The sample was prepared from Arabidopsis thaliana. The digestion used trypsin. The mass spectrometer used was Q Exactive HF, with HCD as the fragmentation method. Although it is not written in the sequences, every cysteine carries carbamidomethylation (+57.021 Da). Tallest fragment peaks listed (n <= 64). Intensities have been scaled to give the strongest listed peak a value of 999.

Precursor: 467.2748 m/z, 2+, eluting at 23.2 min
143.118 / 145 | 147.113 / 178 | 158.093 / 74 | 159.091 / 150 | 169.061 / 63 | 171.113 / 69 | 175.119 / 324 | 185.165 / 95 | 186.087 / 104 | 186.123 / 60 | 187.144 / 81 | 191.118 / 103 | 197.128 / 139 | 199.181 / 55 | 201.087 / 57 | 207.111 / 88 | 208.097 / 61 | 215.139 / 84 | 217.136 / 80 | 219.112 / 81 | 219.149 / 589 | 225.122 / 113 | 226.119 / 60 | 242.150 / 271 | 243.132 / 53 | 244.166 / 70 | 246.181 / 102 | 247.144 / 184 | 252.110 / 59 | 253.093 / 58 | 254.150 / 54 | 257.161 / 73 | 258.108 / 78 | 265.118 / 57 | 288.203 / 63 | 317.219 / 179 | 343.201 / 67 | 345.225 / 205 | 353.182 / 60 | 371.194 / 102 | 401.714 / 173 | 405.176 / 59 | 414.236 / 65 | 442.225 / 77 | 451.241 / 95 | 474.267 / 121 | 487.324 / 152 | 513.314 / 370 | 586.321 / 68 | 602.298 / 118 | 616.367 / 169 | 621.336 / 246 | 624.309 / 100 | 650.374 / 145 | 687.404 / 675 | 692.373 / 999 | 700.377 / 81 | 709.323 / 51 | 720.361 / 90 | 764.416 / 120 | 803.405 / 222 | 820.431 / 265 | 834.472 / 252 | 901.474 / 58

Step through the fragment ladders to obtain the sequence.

Since the precursor at m/z 467.2748 has charge 2+, its neutral mass is 932.535 Da.

Start at 19.018 (water plus a proton) and follow the y series from the C-terminus:
y1 147.113: +128.095 = K
y2 246.181: +99.068 = V
y3 317.219: +71.038 = A
y5 487.324: +170.105 = a gap, perhaps A + V, or G + L/I
y6 616.367: +129.043 = E
y7 687.404: +71.037 = A
y8 834.472: +147.068 = F
Remaining mass between the last y ion and MH+: 99.07 = V

Partial sequence: VFAE<gap 170.105>AVK.

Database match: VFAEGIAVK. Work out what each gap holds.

GI weighs 170.106, for the gap of 170.105.
The whole peptide comes to 932.533 Da, against 932.535 measured.

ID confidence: very strong, 99%
Annotated peaks: 147.113 [y1]; 219.149 [a2]; 244.166 [y5^2+]; 246.181 [y2]; 247.144 [b2]; 258.108 [internal AEG]; 317.219 [y3]; 371.194 [internal AEGI]; 405.176 [internal FAEG]; 487.324 [y5]; 616.367 [y6]; 687.404 [y7]; 834.472 [y8]
Apparently also in the isolation window: IQAFEGIR, charge 2, m/z 467.26; its peaks: 175.119 [y1]; 242.150 [b2]; 288.203 [y2]; 345.225 [y3]; 474.267 [y4]; 621.336 [y5]; 692.373 [y6]; 820.431 [y7]